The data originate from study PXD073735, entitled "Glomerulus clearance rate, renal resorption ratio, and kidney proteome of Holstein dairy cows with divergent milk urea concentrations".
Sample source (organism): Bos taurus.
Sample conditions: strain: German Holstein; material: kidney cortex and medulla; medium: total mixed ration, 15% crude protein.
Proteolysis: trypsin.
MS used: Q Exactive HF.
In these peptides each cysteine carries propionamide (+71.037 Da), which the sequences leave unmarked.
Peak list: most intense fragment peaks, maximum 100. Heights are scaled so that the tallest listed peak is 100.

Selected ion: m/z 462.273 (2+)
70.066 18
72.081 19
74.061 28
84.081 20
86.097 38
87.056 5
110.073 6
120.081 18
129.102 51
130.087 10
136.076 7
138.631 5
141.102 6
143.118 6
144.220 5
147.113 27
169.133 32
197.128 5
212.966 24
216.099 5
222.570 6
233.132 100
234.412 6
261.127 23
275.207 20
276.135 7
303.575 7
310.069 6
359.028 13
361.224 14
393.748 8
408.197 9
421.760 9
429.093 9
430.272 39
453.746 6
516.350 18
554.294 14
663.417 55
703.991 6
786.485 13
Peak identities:
147.113	y1
275.207	y2
516.350	y5
663.417	y6
261.127	b2
408.197	b3
129.102	y1-H2O
130.087	y1-NH3
197.128	b2-CH4SO
233.132	a2
430.272	prec-CH4SO 2+
276.135	int. FAG
84.081	immonium K-NH3
86.097	immonium L/I
120.081	immonium F
Rank 1: M(+15.99)IFAGIKK (95%)
Modifications: oxidation on M1
Chemical formula: C43H74N10O10S
Monoisotopic mass: 922.5310 Da
Share of listed intensity explained: 61%
Precursor neutral mass: 922.531 Da
Order taken from the database: M1-I2, A4-I6